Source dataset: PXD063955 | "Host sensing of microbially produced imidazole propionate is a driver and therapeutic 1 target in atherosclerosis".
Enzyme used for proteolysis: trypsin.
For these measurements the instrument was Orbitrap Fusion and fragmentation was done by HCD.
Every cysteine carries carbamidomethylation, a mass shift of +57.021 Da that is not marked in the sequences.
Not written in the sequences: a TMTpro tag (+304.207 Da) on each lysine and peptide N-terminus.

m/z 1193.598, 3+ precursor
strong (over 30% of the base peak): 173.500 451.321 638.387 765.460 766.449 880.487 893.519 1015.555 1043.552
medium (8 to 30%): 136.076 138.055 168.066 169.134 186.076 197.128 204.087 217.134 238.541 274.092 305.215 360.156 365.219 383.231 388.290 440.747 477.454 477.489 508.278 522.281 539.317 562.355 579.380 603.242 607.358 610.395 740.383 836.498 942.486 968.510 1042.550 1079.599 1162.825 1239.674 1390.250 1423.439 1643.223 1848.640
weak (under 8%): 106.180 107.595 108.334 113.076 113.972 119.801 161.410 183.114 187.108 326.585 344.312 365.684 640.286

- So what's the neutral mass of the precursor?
  Mass (neutral) 3577.772 Da, computed as (m/z − 1.00728) × 3.

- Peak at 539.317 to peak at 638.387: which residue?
  It works out to 99.070, which fits valine (V) (residue mass 99.068).

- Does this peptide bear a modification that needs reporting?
  No, none to report.

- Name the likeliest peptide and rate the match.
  {"SFVQNYPVVSIEDPFDQDDWGAWQK": "near certain"}

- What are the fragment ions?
  m/z 451.32: y1
m/z 579.38: y2
m/z 765.46: y3
m/z 383.23: y3^2+
m/z 836.50: y4
m/z 893.52: y5
m/z 1079.60: y6
m/z 539.32: b2
m/z 638.39: b3
m/z 766.45: b4
m/z 880.49: b5
m/z 1043.55: b6
m/z 1239.67: b8
m/z 562.36: y2-NH3
m/z 610.40: a3
m/z 1015.56: a6
m/z 169.13: internal PV-CO
m/z 187.11: internal VS
m/z 197.13: internal PV
m/z 360.16: internal DPF
m/z 603.24: internal PFDQD
m/z 136.08: Imm-Y
m/z 305.22: intact tag

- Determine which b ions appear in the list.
  b2, b3, b4, b5, b6 and b8.